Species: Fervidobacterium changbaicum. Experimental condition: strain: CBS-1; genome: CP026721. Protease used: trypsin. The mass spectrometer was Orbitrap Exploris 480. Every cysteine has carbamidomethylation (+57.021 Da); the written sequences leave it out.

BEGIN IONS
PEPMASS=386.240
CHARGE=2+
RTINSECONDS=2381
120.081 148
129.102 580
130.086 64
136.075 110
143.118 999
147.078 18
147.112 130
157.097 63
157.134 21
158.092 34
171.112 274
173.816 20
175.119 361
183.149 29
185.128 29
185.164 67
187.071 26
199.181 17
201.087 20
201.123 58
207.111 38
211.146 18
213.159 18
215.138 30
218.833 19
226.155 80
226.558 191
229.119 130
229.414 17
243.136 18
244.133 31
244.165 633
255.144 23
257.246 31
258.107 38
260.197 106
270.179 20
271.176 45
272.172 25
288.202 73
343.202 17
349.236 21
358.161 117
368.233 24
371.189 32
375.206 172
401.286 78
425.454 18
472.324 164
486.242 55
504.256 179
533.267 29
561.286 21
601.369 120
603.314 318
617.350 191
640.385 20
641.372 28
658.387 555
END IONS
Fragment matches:
175.119	y1+
288.202	y2+
401.286	y3+
472.324	y4+
601.369	y5+
658.387	y6+
171.112	b2+
371.189	b4+
158.092	y1-NH3+
271.176	y2-NH3+
143.118	a2+
157.134	AI-CO internal
185.128	AI internal
187.071	GE internal
201.087	EA internal
258.107	GEA internal
Possible peptides:
#1 LGEAIIR: 0.99
Formula: C34H62N10O10
Calculated mass: 770.4650 Da
Intensity explained: 42%
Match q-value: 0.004
From protein: Ribose-phosphate pyrophosphokinase (prs, A0ABX5QQ29)
Location: 297-303
Neutral mass: 770.465 Da
Order taken from the database: none